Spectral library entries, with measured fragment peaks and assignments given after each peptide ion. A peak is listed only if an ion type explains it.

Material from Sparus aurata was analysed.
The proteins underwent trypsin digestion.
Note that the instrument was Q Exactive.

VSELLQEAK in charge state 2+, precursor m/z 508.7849
BEGIN PEAKS
72.08/79 <V immonium>
84.04/4 <E-H2O immonium>
84.08/7 <K-NH3 immonium>
86.10/100 <L/I immonium>
102.06/12 <E immonium>
129.10/11 <y(1)-H2O>
130.09/5 <y(1)-NH3>
147.11/9 <y(1)>
159.11/14 <a(2)>
169.10/8 <b(2)-H2O>
187.11/11 <b(2)>
189.09/3 <internal-SE-CO>
199.07/3 <internal-SE-H2O>
199.18/44 <internal-LL-CO>
217.08/8 <internal-SE>
218.15/8 <y(2)>
227.17/11 <internal-LL>
242.15/5 <internal-LQ>
258.11/3 <internal-QE>
298.14/9 <b(3)-H2O>
330.16/6 <y(3)-NH3>
347.19/5 <y(3)>
457.24/6 <y(4)-H2O>
458.22/7 <y(4)-NH3>
475.25/8 <y(4)>
588.33/15 <y(5)>
701.42/6 <y(6)>
830.45/4 <y(7)>
917.49/5 <y(8)>
END PEAKS
Est. probability: 99%

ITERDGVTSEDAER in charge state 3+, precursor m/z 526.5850
BEGIN PEAKS
112.09/5 <R-NH3 immonium>
158.09/7 <y(1)-NH3>
159.08/4 <internal-DA-CO>
161.09/11 <internal-TS-CO>
171.08/10 <internal-TS-H2O>
173.13/5 <internal-VT-CO>
175.12/48 <y(1)>
183.11/5 <internal-VT-H2O>
187.07/5 <internal-DA>
187.14/21 <a(2)>
189.09/18 <internal-TS>
201.09/5 <internal-AE>
201.12/57 <internal-VT>
215.14/10 <b(2)>
217.08/9 <internal-SE>
245.08/5 <internal-ED>
287.14/8 <y(2)-NH3>
304.16/8 <y(2)>
332.11/4 <internal-SED>
345.18/6 <internal-GVTS>
358.17/5 <y(3)-NH3>
375.20/70 <y(3)>
490.23/77 <y(4)>
502.23/6 <internal-TERD>
536.25/4 <b(10)-NH3 2+>
601.26/12 <y(5)-H2O>
615.31/6 <b(5)>
617.79/8 <y(11) 2+>
619.27/56 <y(5)>
672.33/45 <b(6)>
682.31/41 <y(12) 2+>
688.29/6 <y(6)-H2O>
706.30/85 <y(6)>
723.83/16 <y(13)-H2O 2+>
732.83/100 <y(13) 2+>
743.40/47 <a(7)>
771.40/60 <b(7)>
789.33/5 <y(7)-H2O>
807.35/46 <y(7)>
844.45/4 <a(8)>
854.44/10 <b(8)-H2O>
872.45/9 <b(8)>
941.47/5 <b(9)-H2O>
963.44/9 <y(9)>
END PEAKS
Est. probability: 99%

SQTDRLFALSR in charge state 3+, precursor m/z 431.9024
BEGIN PEAKS
120.08/100 <F immonium>
175.12/29 <y(1)>
245.12/12 <y(2)-NH3>
446.27/20 <y(4)>
489.28/12 <y(8) 2+>
539.80/21 <y(9) 2+>
593.34/13 <y(5)>
844.51/12 <y(7)-H2O>
END PEAKS
Est. probability: 99%